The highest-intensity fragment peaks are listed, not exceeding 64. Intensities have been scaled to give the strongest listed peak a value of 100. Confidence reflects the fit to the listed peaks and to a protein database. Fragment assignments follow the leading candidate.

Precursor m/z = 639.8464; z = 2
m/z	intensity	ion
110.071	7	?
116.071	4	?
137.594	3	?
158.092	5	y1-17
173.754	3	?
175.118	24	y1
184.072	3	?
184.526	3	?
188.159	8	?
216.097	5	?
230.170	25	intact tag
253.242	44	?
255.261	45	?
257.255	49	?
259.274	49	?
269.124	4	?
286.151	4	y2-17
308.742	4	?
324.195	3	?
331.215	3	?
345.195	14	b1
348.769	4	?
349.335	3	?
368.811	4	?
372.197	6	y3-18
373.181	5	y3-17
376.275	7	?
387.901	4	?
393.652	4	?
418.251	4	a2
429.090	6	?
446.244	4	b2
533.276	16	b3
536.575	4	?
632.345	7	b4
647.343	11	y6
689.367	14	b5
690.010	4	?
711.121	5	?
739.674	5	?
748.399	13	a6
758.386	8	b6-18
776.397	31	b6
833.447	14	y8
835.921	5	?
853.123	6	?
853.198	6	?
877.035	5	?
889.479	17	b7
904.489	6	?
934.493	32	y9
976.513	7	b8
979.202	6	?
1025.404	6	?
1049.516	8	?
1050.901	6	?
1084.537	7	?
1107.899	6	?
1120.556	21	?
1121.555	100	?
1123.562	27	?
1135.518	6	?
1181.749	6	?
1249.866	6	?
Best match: (tmt)-DTSVGSLSQR (99%)
Molecular formula: C49[13C]4H92N15[15N]O20
Mass error: +0.3 ppm
Share of listed intensity explained: 33%
From protein: 26S proteasome regulatory subunit N8 (MGAL_10B046424, A0A8B6GN58)
Measured neutral mass: 1277.678 Da
Order not fixed by the main ion series: none

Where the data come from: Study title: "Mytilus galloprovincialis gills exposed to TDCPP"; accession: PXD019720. Source organism: Mytilus galloprovincialis. Conditions of this sample: run type: fraction series; material: gills; mixed conditions: control, solvent control (acetone) and TDCPP 10 µg/L at 7 and 28 days; extract: high pH reversed-phase peptide fraction; fraction: fraction 3. Proteins were digested with trypsin. Instrument: LTQ Orbitrap Elite.